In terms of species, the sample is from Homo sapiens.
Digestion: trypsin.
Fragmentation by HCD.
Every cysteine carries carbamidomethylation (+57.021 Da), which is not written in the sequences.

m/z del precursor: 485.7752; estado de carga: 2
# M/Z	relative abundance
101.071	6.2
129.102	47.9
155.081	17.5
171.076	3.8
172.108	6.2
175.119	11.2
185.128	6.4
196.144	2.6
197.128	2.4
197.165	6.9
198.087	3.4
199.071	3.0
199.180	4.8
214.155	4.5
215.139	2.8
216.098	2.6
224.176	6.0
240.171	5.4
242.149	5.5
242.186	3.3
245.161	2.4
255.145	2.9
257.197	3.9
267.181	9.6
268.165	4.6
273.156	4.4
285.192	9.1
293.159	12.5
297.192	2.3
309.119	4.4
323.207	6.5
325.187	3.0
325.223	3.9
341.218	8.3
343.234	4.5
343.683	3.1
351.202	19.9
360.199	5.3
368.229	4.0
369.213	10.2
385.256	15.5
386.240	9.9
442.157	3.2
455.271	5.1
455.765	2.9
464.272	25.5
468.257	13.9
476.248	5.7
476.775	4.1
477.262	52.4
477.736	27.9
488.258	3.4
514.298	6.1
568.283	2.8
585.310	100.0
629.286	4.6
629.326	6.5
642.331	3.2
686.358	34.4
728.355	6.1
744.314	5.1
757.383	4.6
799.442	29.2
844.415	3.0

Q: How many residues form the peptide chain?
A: Length: 8 residues.

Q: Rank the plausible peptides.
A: [Carbamyl]-KLTPQGQR - 99%

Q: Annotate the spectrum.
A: 101.071 is Q immonium, 172.108 is b(1), 175.119 is y(1), 197.128 is internal-LT-H2O, 215.139 is internal-LT, 242.149 is b(4)++, 257.197 is a(2), 267.181 is b(2)-H2O, 268.165 is b(2)-NH3, 285.192 is b(2), 293.159 is y(5)++, 343.683 is y(6)++, 360.199 is y(3), 368.229 is b(3)-H2O, 369.213 is b(3)-NH3, 386.240 is b(3), 477.262 is precursor-NH3++, 488.258 is y(4), 568.283 is y(5)-NH3, 585.310 is y(5), 686.358 is y(6), 799.442 is y(7)